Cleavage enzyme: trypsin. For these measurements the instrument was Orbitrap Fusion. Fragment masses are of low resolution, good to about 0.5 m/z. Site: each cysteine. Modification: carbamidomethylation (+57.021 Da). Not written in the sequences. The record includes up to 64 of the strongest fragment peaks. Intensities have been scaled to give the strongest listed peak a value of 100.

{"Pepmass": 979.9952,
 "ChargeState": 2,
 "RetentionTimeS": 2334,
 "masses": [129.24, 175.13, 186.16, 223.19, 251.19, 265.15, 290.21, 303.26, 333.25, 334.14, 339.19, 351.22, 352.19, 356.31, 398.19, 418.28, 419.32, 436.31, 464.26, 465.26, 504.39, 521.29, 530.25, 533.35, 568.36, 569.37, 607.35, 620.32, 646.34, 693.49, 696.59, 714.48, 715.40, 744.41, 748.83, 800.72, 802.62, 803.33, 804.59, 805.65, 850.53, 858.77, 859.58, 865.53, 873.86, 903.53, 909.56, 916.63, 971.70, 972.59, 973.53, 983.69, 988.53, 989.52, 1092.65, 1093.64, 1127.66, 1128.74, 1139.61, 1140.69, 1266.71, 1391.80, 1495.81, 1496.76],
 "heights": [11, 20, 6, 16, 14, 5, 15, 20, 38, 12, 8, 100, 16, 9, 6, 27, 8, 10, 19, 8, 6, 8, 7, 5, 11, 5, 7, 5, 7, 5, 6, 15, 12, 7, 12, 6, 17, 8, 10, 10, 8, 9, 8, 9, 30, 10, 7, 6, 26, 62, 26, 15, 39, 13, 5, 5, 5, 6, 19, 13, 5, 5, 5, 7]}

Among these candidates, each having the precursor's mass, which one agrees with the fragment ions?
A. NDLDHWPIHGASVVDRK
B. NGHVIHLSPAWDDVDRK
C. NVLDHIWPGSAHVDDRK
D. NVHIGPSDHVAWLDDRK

NVHIGPSDHVAWLDDRK (D). Looking at matched b and y ions, we get 4 for A, 4 for B, 5 for C and 14 for D.

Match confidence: 0.99
Fragment ions:
186.16	a2+
303.26	y2+
333.25	b3-H2O+
351.22	b3+
352.19	b3+ M+1
418.28	y3+
419.32	y3+ M+1
436.31	a4+
464.26	b4+
465.26	b4+ M+1
504.39	b5-NH3+
521.29	b5+
533.35	y4+
646.34	y5+
803.33	b8-NH3+
903.53	y7+
1127.66	b11+
1139.61	y9+
1140.69	y9+ M+1
1495.81	y13+